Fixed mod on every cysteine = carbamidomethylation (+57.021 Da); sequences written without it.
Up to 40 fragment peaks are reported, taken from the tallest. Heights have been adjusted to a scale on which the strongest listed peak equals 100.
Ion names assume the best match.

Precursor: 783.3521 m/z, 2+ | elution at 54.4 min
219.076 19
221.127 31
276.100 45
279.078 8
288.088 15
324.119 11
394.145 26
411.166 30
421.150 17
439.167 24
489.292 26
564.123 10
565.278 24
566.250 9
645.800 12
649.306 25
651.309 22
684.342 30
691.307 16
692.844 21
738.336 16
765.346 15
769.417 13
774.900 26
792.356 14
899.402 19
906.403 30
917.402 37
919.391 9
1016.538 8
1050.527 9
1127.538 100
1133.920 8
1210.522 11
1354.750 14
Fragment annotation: 917.402 -> y7; 1127.538 -> y9; 645.800 -> y10++; 219.076 -> b2; 276.100 -> b3; 439.167 -> b4; 649.306 -> b6; 899.402 -> y7-H2O; 421.150 -> b4-H2O
Candidate peptides:
#1 SMGYPLNYYDNTK: 0.90
Molecular formula: C70H100N16O23S | Calculated mass: 1564.6868 Da | Mass error: +1.8 ppm | Share of listed intensity explained: 40% | Bond coverage: 4 of 12 | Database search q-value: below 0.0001 | Source protein: Citrate synthase (SAMN05444388_103357, A0A1M5L6G4) | Protein positions: 179-191 | Organism: Flavobacterium johnsoniae | Precursor neutral mass: 1564.690 Da | Order not shown by the fragments: S1-M2, P5-L6, N7-K13

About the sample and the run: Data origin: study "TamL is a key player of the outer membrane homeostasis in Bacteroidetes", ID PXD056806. Source species: Flavobacterium johnsoniae. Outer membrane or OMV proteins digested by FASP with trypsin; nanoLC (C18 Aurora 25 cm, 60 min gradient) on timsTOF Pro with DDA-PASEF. Sample details: medium: CYE medium. The peptides result from digestion with trypsin. MS/MS acquired on timsTOF Pro.